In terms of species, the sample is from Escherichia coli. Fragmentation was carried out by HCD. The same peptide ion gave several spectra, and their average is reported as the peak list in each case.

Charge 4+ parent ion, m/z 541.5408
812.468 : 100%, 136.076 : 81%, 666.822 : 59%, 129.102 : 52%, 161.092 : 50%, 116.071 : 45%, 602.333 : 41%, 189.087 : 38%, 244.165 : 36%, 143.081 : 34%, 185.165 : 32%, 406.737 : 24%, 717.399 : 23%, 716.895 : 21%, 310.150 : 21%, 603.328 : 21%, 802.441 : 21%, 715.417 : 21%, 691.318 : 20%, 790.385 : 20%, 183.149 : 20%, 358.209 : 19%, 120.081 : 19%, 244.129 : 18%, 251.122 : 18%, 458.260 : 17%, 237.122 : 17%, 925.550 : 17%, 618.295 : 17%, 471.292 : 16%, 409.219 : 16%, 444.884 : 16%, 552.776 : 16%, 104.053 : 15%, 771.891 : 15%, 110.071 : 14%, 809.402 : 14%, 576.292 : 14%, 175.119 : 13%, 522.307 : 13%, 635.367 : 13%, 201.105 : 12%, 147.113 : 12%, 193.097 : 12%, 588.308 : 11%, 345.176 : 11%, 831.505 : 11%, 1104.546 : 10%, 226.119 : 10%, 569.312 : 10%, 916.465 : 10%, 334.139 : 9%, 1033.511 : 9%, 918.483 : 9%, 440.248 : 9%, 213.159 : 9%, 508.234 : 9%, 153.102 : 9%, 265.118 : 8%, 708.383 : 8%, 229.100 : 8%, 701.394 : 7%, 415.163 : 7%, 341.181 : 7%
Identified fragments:
104.053: Imm-M
110.071: Imm-H
175.119: y1+
185.165: a2+
213.159: b2+
310.150: internal-TAH
345.176: y9+++
409.219: internal-TAHV
415.163: internal-PMAD
444.884: y12+++
522.307: b5+
552.776: y10++
576.292: y5+
618.295: y11++
666.822: y12++
691.318: y6+
771.891: y14++
790.385: y7+
831.505: b8+
916.465: y17-H2O++
918.483: y8+
1033.511: y9+
1104.546: y10+
Best hit: VITAHVPLPMADKVDQMAAR
Confidence: 99%
Formula: C94H159N27O27S2; Monoisotopic mass: 2162.1340 Da; Backbone bonds with an ion: 12 of 19